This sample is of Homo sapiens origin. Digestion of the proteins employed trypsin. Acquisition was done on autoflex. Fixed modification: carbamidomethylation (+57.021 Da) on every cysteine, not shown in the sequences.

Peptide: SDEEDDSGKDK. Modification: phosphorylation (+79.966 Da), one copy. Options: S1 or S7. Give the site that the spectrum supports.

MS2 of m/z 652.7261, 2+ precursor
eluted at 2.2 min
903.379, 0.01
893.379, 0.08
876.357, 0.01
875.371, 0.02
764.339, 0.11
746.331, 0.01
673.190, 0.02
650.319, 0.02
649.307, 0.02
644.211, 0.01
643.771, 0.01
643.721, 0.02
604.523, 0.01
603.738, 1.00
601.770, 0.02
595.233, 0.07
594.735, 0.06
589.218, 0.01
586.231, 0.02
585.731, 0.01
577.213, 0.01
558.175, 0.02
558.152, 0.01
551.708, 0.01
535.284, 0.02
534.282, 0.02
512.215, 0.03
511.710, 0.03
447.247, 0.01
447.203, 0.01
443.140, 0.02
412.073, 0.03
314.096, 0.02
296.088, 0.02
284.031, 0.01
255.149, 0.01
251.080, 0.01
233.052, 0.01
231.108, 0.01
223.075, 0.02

y9++ at 511.710, y7 at 764.339 and y8 at 893.379: consistent with S1, not with S7. Modification site S1, peptide S(+79.97)DEEDDSGKDK.

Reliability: 99%
Identified fragments: precursor-H3PO4++ 603.738 | y7 764.339 | y8 893.379 | y9++ M+1 512.215 | y9++ 511.710 | b3 412.073 | y8-H2O 875.371 | b4-H3PO4 443.140 | y6 649.307 | precursor-H2O++ 643.721 | b3-H3PO4 314.096 | b6-H3PO4 673.190 | b5-H3PO4 558.175 | y5 534.282 | y8-NH3 876.357 | y8++ 447.203 | y4 447.247 | precursor-NH3++ 644.211 | y7-H2O 746.331